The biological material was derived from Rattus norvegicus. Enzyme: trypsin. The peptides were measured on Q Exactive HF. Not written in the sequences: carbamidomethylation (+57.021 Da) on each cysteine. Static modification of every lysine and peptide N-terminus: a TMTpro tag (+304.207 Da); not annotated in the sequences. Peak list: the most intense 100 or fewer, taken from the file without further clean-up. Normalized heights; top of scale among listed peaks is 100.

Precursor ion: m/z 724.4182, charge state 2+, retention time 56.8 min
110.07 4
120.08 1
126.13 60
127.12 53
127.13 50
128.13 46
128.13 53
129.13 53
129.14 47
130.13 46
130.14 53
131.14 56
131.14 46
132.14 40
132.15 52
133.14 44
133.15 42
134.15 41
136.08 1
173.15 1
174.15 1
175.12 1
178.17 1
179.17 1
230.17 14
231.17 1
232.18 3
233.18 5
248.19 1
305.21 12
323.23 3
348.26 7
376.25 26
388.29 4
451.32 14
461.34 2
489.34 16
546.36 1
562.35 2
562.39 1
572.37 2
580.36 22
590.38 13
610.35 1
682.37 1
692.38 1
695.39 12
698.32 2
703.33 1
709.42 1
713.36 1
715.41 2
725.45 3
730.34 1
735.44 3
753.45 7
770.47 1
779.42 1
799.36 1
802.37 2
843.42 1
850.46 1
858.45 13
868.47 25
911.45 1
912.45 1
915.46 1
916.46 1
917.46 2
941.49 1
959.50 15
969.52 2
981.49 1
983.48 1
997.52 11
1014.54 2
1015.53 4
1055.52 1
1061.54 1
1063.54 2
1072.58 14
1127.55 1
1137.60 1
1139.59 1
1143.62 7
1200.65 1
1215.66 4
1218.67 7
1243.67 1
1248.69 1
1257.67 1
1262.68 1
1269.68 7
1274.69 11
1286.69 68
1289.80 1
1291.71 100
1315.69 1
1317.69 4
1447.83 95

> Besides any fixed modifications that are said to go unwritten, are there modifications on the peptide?
No, none to report.

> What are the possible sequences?
1. ALTYDEK: high

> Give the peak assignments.
451.32  y1
580.36  y2
695.39  y3
858.45  y4
959.50  y5
1072.58  y6
376.25  b1
489.34  b2
590.38  b3
753.45  b4
868.47  b5
997.52  b6
562.35  y2-H2O
941.49  y5-H2O
572.37  b3-H2O
735.44  b4-H2O
850.46  b5-H2O
348.26  a1
461.34  a2
562.39  a3
725.45  a4
969.52  a6
715.41  p-H2O²⁺
1447.83  p
136.08  immonium Y
305.21  cleaved tag
126.13  reporter ion
127.12  reporter ion
127.13  reporter ion
128.13  reporter ion
128.13  reporter ion
129.13  reporter ion
129.14  reporter ion
130.13  reporter ion
130.14  reporter ion
131.14  reporter ion
131.14  reporter ion
132.14  reporter ion
132.15  reporter ion
133.14  reporter ion
133.15  reporter ion
134.15  reporter ion

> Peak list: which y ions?
y1, y2, y3, y4, y5 and y6.

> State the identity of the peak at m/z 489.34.
What appears at m/z 489.34 is b2, namely the first 2 residues (AL), charge 1+.